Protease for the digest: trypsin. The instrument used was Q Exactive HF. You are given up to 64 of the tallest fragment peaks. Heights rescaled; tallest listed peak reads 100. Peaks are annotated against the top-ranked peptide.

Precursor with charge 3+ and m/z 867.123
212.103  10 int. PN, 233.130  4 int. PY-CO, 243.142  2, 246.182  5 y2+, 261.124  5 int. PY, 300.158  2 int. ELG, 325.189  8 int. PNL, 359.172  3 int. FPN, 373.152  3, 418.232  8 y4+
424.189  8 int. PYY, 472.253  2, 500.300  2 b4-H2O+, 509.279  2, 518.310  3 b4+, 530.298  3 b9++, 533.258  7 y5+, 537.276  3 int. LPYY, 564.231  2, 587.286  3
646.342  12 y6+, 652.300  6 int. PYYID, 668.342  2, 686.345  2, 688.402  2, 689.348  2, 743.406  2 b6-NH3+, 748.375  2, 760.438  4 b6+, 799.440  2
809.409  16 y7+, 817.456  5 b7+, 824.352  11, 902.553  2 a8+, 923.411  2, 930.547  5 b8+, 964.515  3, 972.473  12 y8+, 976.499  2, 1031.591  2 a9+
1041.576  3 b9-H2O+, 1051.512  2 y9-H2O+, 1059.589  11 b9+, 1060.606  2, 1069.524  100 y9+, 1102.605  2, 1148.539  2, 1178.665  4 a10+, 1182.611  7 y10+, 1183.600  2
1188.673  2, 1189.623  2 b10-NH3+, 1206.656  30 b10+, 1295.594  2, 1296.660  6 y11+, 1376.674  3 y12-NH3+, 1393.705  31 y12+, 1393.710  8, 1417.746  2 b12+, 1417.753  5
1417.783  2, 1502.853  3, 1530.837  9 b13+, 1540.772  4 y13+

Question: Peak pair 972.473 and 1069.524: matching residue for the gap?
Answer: The match is proline (P): gap 97.051, residue mass 97.053.

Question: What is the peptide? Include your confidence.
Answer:
1) NKKFELGLEFPNLPYYIDGDVK | 99%

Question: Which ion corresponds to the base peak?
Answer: That's y9+ at m/z 1069.524, in other words the last 9 residues (PYYIDGDVK), charge 1+.

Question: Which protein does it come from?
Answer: Glutathione S-transferase class-mu 26 kDa isozyme (P08515, Schistosoma japonicum), residues 43 to 64.